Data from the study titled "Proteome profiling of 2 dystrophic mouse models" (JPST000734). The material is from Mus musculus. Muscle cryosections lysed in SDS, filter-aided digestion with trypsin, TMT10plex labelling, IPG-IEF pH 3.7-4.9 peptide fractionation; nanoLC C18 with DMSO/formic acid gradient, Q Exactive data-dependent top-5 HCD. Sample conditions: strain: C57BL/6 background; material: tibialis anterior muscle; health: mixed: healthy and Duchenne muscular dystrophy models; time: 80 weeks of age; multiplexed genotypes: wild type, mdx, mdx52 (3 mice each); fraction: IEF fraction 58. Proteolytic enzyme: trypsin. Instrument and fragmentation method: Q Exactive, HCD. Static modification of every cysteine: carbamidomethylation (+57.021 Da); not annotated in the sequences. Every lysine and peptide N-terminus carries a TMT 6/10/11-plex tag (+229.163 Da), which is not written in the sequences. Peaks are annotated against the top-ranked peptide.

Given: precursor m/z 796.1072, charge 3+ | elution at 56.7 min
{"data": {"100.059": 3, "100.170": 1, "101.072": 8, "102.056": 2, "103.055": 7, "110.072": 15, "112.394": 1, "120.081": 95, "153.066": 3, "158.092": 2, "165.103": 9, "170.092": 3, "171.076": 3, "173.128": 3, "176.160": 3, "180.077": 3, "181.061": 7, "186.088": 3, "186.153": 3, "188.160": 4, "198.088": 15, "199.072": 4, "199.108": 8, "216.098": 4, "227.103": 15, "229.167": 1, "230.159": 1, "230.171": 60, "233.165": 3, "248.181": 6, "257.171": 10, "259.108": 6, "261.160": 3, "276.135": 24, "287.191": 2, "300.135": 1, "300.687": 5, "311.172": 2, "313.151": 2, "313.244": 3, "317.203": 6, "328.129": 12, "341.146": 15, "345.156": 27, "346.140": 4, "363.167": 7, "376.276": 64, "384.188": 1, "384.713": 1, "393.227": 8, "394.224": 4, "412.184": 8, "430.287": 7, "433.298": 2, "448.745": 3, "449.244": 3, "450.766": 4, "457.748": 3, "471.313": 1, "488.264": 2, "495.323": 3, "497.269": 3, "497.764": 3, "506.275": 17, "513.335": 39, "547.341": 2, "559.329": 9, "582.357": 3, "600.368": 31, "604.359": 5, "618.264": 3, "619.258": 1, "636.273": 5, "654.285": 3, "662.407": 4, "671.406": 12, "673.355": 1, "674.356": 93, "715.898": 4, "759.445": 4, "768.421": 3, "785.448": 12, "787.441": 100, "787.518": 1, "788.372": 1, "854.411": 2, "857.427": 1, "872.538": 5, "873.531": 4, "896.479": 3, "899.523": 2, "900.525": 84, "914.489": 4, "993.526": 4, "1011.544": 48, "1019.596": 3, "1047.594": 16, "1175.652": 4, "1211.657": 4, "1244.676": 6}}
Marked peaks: 376.276 = y1 +K | 513.335 = y2 +H | 257.171 = y2^2 | 600.368 = y3 +S | 300.687 = y3^2 | 671.406 = y4 +A | 785.448 = y5 +N | 393.227 = y5^2 | 914.489 = y6 +E | 457.748 = y6^2 | 1011.544 = y7 +P | 506.275 = y7^2 | 1211.657 = y9 +SL | 317.203 = b1 +S | 430.287 = b2 +L | 559.329 = b3 +E | 674.356 = b4 +D | 787.441 = b5 +L | 900.525 = b6 +I | 1047.594 = b7 +F | 1175.652 = b8 +Q | 495.323 = y2-H2O | 582.357 = y3-H2O | 768.421 = y5-NH3 | 384.713 = y5-NH3^2 | 896.479 = y6-H2O | 448.745 = y6-H2O^2 | 993.526 = y7-H2O | 497.269 = y7-H2O^2 | 497.764 = y7-NH3^2 | 1244.676 = b9-H2O | 759.445 = a5 | 1019.596 = a7 | 158.092 = NA-CO internal | 186.088 = NA internal | 198.088 = QS-H2O internal | 199.108 = PE-CO internal | 216.098 = QS internal | 227.103 = PE internal | 233.165 = IF-CO internal | 261.160 = IF internal | 276.135 = FQ internal | 341.146 = PEN internal | 345.156 = FQS-H2O internal | 363.167 = FQS internal | 412.184 = PENA internal | 636.273 = PENASH internal | 101.072 = imm(Q) | 102.056 = imm(E) | 110.072 = imm(H) | 120.081 = imm(F) | 230.171 = whole tag | 449.244 = y6-H2O^2 iso1
Rank 1: SLEDLIFQSLPENASHK, 99%
Precursor error: +2.2 ppm
Intensity explained: 86%
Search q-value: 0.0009
Order not fixed by the main ion series: S9-L10